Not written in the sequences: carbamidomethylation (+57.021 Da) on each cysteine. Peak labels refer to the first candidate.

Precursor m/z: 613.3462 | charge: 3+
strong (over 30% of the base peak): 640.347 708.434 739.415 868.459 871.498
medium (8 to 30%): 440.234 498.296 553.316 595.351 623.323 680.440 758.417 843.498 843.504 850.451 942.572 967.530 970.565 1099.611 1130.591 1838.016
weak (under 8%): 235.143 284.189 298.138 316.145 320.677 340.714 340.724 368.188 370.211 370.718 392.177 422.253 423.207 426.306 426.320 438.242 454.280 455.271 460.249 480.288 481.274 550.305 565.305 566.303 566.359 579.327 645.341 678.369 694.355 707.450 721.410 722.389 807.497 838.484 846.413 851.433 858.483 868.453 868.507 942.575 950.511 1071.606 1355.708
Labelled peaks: 440.234 = y3 +HQR | 553.316 = y4 +I | 640.347 = y5 +S | 320.677 = y5²⁺ | 739.415 = y6 +V | 370.211 = y6²⁺ | 868.459 = y7 +E | 967.530 = y8 +V | 1130.591 = y9 +Y | 498.296 = b4 | 595.351 = b5 +P | 708.434 = b6 +I | 871.498 = b7 +Y | 970.565 = b8 +V | 1099.611 = b9 +E | 550.305 = b9²⁺ | 423.207 = y3-NH3 | 623.323 = y5-NH3 | 721.410 = y6-H2O | 722.389 = y6-NH3 | 850.451 = y7-H2O | 851.433 = y7-NH3 | 480.288 = b4-H2O | 481.274 = b4-NH3 | 680.440 = a6 | 843.504 = a7 | 942.572 = a8 | 1071.606 = a9 | 1838.016 = precursor | 298.138 = internal EVS-H2O | 316.145 = internal EVS | 392.177 = internal YVE
Peptide: LLRDPIYVEVSIHQR
Match probability: 99%
Mods: none; Intensity explained: 86%; Taxon: Bos taurus; Observed mass: 1837.017 Da; Order taken from the database: L1-D4, H13-R15

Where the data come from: The sample is from Bos taurus. The study follows proteome changes across preimplantation development of bovine embryos produced in vivo in superovulated, inseminated donor cows. Pools of embryos at successive stages (8-12 cell, morula, compact morula, blastocyst in these runs) were compared by label-free spectral counting, with pairwise comparisons between consecutive stages. Sample details: strain: Holstein (donor dams); material: pooled embryos; setting: developed in vivo; time: 8-12 cell stage. Proteins were digested with trypsin. Note that the instrument was timsTOF Pro.